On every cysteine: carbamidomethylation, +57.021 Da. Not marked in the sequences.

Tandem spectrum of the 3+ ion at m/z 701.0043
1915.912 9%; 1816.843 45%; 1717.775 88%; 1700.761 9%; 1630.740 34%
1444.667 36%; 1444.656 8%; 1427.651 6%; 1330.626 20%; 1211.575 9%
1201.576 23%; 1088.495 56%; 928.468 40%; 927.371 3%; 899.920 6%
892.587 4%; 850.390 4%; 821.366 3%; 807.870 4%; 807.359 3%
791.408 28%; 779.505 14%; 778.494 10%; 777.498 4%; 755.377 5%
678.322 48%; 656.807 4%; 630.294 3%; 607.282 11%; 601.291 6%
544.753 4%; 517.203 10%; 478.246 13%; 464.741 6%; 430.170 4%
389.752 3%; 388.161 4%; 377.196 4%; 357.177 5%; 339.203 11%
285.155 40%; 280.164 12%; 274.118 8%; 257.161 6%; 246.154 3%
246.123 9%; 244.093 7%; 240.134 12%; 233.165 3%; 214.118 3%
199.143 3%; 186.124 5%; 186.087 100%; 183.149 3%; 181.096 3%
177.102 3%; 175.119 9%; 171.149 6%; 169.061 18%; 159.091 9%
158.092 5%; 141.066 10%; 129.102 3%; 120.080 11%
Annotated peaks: 158.092 -> a2, 159.091 -> imm W, 169.061 -> b2-NH3, 171.149 -> int(VV-CO), 175.119 -> y1, 186.087 -> b2, 186.124 -> int(NV-CO), 199.143 -> int(VV), 214.118 -> int(NV), 244.093 -> int(NE), 246.123 -> int(SW-CO), 246.154 -> y2, 257.161 -> a3, 274.118 -> int(SW), 285.155 -> b3, 357.177 -> int(NEL), 377.196 -> y3, 388.161 -> int(SWN), 430.170 -> int(WNE), 464.741 -> y8++, 478.246 -> y4, 517.203 -> int(SWNE), 544.753 -> y9++, 601.291 -> y10++, 607.282 -> y5, 656.807 -> y11-H2O++, 678.322 -> y6, 791.408 -> y7, 807.359 -> y13-NH3++, 850.390 -> y14-H2O++, 899.920 -> y15-H2O++, 928.468 -> y8, 1088.495 -> y9, 1201.576 -> y10, 1330.626 -> y11, 1427.651 -> y12-NH3, 1444.667 -> y12, 1630.740 -> y13, 1700.761 -> y14-NH3, 1717.775 -> y14, 1816.843 -> y15, 1915.912 -> y16
Peptide matches:
- ANVVSWNELCHIAETMAR | 0.99
Theoretical neutral mass: 2099.9881 Da
Precursor error: +1.4 ppm
Bonds covered: 16 of 17
Observed mass: 2099.991 Da
Stretches of unproven order: A1-N2

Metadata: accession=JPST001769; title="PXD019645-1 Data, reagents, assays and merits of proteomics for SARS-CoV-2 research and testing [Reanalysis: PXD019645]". Digest: trypsin. MS instrument: Orbitrap Fusion Lumos.